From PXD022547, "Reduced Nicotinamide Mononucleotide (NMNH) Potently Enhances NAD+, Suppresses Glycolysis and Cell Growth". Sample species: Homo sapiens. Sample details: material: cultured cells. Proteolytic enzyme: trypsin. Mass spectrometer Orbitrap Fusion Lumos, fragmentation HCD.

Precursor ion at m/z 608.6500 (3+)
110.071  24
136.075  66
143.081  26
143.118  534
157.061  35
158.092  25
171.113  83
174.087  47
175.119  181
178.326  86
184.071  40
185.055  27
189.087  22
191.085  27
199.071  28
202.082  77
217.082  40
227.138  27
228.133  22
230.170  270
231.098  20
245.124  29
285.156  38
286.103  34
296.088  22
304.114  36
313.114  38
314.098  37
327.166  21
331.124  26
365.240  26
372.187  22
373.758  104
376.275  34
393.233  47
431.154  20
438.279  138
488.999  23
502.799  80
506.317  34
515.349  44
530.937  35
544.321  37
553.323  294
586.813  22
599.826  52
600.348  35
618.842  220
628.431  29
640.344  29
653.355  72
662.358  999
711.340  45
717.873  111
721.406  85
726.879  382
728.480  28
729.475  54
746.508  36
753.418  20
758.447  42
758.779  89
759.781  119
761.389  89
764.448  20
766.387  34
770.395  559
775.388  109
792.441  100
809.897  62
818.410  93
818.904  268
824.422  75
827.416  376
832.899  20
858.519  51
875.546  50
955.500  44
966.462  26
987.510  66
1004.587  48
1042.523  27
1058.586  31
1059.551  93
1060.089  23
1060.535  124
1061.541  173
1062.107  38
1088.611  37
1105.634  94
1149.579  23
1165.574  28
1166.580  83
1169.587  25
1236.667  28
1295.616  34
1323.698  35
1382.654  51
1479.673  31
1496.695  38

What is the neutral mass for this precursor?
M = (m/z − 1.00728) × 3 = 1822.928 Da.

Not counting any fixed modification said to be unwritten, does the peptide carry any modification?
Yes, namely a TMT 6/10/11-plex tag on K13.

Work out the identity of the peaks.
175.119 is y1 +R | 746.508 is y4 +TLK[TMT6plex] | 373.758 is y4(2+) | 875.546 is y5 +E | 438.279 is y5(2+) | 1004.587 is y6 +E | 502.799 is y6(2+) | 1105.634 is y7 +T | 553.323 is y7(2+) | 1236.667 is y8 +M | 618.842 is y8(2+) | 1323.698 is y9 +S | 662.358 is y9(2+) | 726.879 is y10(2+) +E | 770.395 is y11(2+) +S | 827.416 is y12(2+) +N | 171.113 is b2 +GL | 285.156 is b3 +N | 372.187 is b4 +S | 158.092 is y1-NH3 | 515.349 is y2-NH3 | 628.431 is y3-NH3 | 729.475 is y4-NH3 | 365.240 is y4-NH3(2+) | 858.519 is y5-NH3 | 1088.611 is y7-NH3 | 544.321 is y7-H2O(2+) | 653.355 is y9-H2O(2+) | 717.873 is y10-H2O(2+) | 761.389 is y11-H2O(2+) | 818.410 is y12-H2O(2+) | 818.904 is y12-NH3(2+) | 143.118 is a2 | 174.087 is int NS-CO | 184.071 is int NS-H2O | 189.087 is int SE-CO | 199.071 is int SE-H2O | 202.082 is int NS | 217.082 is int SE | 228.133 is int LN | 231.098 is int TE | 286.103 is int SES-H2O | 304.114 is int SES | 313.114 is int NSE-H2O | 331.124 is int NSE | 230.170 is whole tag

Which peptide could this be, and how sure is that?
GLNSESMTEETLK[TMT6plex]R
How sure: secure

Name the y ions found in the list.
y1, y4, y5, y6, y7, y8, y9, y10, y11 and y12.

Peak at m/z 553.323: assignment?
m/z: 553.323 | Ion: y7(2+) | Description: the last 7 residues (TEETLKR), charge 2+